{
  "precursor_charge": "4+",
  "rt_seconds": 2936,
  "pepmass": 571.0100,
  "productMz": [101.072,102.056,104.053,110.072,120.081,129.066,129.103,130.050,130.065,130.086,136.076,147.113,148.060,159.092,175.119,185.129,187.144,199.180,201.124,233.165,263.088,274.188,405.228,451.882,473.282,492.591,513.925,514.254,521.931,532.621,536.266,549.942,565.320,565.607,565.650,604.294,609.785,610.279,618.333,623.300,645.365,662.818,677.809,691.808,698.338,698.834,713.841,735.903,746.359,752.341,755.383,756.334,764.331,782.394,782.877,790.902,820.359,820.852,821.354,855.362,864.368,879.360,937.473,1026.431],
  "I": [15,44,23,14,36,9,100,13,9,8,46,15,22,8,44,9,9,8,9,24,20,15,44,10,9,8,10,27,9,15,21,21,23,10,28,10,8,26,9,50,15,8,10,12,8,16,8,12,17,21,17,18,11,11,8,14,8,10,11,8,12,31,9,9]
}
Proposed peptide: QSQEDQHRINYEESMMVR selected as M+1 (90%)
Calculated mass: 2279.0059 Da | Organism: Homo sapiens | Measured neutral mass: 2280.011 Da (M+1 peak)
Interpreted peaks:
101.072: a1
102.056: immonium E
104.053: immonium M
110.072: immonium H
136.076: immonium Y
175.119: y1
274.188: y2
405.228: y3
536.266: y4
609.785: b10-H2O++
610.279: b10-NH3++
623.300: y5
691.808: b11-NH3++
752.341: y6
756.334: b12-NH3++
782.877: y12++
820.359: b13-H2O++
820.852: b13-NH3++
821.354: b13-NH3++ M+1
864.368: y7-NH3
1026.431: y8-H2O

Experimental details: The sample was taken from Homo sapiens. The sample: strain: K562; material: nuclear fraction; extract: total protein; method: nanoLC-MS/MS Q Exactive Plus, data-dependent. Digestion: trypsin. Fragmentation was done with HCD.